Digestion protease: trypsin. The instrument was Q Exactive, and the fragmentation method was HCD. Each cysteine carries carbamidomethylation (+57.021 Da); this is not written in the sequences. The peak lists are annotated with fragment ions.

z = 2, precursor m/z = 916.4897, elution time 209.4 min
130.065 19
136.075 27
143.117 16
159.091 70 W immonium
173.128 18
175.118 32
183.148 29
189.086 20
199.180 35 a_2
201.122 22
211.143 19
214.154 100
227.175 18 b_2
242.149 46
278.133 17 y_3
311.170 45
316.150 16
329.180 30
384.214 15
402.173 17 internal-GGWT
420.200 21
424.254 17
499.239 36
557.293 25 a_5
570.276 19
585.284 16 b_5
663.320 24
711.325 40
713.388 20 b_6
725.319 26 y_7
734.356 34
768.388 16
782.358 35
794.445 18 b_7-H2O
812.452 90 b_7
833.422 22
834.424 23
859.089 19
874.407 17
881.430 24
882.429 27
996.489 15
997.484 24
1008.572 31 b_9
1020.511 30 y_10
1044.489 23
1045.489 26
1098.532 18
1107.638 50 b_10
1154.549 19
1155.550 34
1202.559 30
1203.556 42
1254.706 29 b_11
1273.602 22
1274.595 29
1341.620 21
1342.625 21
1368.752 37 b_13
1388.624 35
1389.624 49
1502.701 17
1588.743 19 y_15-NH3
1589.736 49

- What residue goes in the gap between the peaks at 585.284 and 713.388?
  The spacing comes out at 128.104. That corresponds to lysine (K), residue mass 128.095.

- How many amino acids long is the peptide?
  It contains 17 residues.

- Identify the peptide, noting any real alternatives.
  LIDQDKVPVVFGGWTSA
Chance of being right: 90%

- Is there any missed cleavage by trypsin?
  Yes: after K6 (1 in all).

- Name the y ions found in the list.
  y3, y7 and y10.